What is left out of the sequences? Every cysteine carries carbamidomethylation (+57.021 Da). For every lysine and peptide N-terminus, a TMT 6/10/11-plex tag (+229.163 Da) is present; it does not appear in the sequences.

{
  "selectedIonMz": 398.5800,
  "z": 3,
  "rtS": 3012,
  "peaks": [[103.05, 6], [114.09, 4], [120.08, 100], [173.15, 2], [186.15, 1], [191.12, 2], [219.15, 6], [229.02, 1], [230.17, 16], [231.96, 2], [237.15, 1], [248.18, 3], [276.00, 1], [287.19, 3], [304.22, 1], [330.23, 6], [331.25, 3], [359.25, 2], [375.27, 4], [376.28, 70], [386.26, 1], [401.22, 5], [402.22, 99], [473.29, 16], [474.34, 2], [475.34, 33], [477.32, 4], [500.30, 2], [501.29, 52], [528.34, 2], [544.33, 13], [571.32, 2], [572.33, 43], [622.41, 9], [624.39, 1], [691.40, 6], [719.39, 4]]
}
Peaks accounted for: {"376.28": "y1", "475.34": "y2", "622.41": "y3", "287.19": "b1", "402.22": "b2", "501.29": "b3", "572.33": "b4", "719.39": "b5", "359.25": "y1-NH3", "473.29": "a3", "544.33": "a4", "691.40": "a5", "120.08": "F immonium", "230.17": "intact tag"}
Assignment: GDVAFVK [90%]
Molecular formula: C50[13C]8H94N10[15N]2O14 | Theoretical neutral mass: 1192.7222 Da | Bonds covered: 6 of 6 | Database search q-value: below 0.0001 | Residues whose order the peaks leave open: none

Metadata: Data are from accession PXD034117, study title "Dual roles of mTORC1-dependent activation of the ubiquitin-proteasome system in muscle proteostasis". Sample source (organism): Mus musculus. Sample details: material: skeletal muscle. Digestion: trypsin. For these measurements the instrument was Q Exactive HF.